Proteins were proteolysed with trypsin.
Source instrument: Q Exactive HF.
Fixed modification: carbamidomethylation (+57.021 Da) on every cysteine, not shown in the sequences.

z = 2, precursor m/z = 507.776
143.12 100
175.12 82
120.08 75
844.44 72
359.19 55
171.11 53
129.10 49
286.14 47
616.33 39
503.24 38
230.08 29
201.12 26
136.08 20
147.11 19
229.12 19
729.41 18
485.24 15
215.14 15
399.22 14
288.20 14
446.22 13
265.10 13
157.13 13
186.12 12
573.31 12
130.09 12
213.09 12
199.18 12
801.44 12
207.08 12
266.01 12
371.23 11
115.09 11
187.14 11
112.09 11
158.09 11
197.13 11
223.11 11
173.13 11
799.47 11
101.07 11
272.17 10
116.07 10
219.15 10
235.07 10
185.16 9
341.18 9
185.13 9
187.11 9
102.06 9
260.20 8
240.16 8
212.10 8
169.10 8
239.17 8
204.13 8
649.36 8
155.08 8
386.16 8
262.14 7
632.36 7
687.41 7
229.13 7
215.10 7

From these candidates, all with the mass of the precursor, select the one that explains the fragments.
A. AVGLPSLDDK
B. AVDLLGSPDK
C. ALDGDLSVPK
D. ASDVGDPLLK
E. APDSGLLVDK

B

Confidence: very strong, 99%
Matched peaks: 147.11 is y1 | 262.14 is y2 | 359.19 is y3 | 446.22 is y4 | 503.24 is y5 | 616.33 is y6 | 729.41 is y7 | 844.44 is y8 | 171.11 is b2 | 286.14 is b3 | 399.22 is b4 | 129.10 is y1-H2O | 130.09 is y1-NH3 | 341.18 is y3-H2O | 485.24 is y5-H2O | 143.12 is a2 | 371.23 is a4 | 187.11 is int VD-CO | 201.12 is int DL-CO | 213.09 is int PD | 215.10 is int VD | 229.12 is int DL